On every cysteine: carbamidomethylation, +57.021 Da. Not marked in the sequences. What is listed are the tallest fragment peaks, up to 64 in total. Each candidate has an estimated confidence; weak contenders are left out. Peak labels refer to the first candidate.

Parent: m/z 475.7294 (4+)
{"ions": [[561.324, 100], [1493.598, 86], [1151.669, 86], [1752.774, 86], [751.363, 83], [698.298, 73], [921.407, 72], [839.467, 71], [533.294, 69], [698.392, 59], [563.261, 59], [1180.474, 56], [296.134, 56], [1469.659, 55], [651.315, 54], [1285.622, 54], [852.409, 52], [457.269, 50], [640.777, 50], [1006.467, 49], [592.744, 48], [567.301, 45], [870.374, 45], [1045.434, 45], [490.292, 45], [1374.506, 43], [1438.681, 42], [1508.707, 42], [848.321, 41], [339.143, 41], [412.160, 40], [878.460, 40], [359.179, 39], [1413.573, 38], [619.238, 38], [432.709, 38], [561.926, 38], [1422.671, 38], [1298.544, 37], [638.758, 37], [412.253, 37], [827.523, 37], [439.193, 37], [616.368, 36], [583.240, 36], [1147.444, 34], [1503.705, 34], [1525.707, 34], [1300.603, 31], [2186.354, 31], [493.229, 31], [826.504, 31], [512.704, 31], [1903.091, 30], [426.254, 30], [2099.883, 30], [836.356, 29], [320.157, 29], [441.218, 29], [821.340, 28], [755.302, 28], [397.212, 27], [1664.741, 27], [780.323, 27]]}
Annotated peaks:
- y4, 490.292
- y5, 561.324
- y9-H2O(2+), 563.261
- y11(2+), 651.315
- y6, 698.392
- y12, 1438.681
- y13-NH3, 1508.707
- y13, 1525.707
Possible sequences:
1. LNFSHGTH[Oxidation]EYHAETIK | less likely, 35%
Measured neutral mass: 1898.888 Da

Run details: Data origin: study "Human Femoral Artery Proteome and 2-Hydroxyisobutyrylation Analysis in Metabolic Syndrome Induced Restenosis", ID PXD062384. Sample from Homo sapiens. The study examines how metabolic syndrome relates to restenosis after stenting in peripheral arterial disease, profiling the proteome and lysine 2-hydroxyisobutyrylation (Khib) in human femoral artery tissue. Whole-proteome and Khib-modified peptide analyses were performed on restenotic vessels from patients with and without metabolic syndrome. Digestion protease: trypsin. Which instrument? timsTOF Pro. The software merged each recognised isotope cluster into one peak at charge 1.